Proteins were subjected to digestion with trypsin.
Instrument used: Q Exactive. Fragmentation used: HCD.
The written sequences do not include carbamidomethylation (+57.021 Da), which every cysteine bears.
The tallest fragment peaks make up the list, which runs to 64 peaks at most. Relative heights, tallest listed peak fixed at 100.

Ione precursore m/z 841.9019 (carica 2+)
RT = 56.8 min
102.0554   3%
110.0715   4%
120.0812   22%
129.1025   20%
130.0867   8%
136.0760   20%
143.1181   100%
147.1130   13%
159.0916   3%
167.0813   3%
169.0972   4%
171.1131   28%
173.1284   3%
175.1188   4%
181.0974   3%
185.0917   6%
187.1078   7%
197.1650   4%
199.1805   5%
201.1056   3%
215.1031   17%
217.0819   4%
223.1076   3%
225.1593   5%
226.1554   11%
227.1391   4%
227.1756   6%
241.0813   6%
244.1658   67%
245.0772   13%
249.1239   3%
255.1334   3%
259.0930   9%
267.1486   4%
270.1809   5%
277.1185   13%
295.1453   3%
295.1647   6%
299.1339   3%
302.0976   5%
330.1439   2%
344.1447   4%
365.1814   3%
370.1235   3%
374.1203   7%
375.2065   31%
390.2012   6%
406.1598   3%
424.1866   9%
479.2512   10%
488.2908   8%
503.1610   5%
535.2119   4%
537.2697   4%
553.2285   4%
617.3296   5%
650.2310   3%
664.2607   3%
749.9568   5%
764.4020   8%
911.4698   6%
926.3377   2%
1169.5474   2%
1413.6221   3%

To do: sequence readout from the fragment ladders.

Precursor m/z 841.9019 at 2+ works out to 1681.789 Da neutral mass.

The y-ion series, read from the C-terminus, with a start of 19.018 (water plus a proton):
y1 147.1130: +128.0952 = K
y2 244.1658: +97.0528 = P
y3 375.2065: +131.0407 = M
y4 488.2908: +113.0843 = L/I
y5 617.3296: +129.0388 = E
y6 764.4020: +147.0724 = F
y7 911.4698: +147.0678 = F
y9 1169.5474: +258.0776 = maybe E + E
y11 1413.6221: +244.0747 = possibly D + E, or M(+15.99) + P
Intact peptide (MH+) less the final y ion: 269.17 = possibly L/I + R

b fragments, read from the N-terminus, starting with one proton (1.007):
b2 171.1131: +170.1058 = possibly A + V, or G + L/I
b3 270.1809: +99.0678 = V

That gives <gap 170.1058>V<gap 244.0747><gap 258.0776>FFELMPK; these steps do not settle the rest. Any L could be I.

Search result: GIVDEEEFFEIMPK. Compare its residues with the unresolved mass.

170.1058 Da is GI, whose residues add up to 170.106.
244.0747 Da is DE, whose residues add up to 244.070.
258.0776 Da is EE, whose residues add up to 258.085.
Total: 1681.791 Da calculated, 1681.789 Da from the precursor.

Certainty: confident, 99%
Fragment ions:
* 143.1181 = a_2
* 244.1658 = y_2
* 375.2065 = y_3
* 171.1131 = b_2
* 120.0812 = immonium F
* 129.1025 = y_1-H2O
* 215.1031 = internal-VD
* 277.1185 = internal-EF
* 245.0772 = internal-DE
* 147.1130 = y_1
* 226.1554 = y_2-H2O
* 424.1866 = internal-EFF
* 259.0930 = internal-EE
* 488.2908 = y_4
* 764.4020 = y_6
* 130.0867 = y_1-NH3
* 374.1203 = internal-DEE
* 187.1078 = internal-VD-CO
* 390.2012 = internal-FEI
* 911.4698 = y_7
* 241.0813 = internal-EE-H2O
* 270.1809 = b_3
* 617.3296 = y_5
* 503.1610 = internal-DEEE
* 537.2697 = internal-FFEI
* 227.1391 = y_2-NH3
* 217.0819 = internal-DE-CO
* 267.1486 = internal-FF-CO
* 553.2285 = internal-EEFF
* 344.1447 = internal-VDE
* 249.1239 = internal-EF-CO
* 1413.6221 = y_11
* 295.1453 = internal-FF
* 406.1598 = internal-EEF
* 102.0554 = immonium E
* 1169.5474 = y_9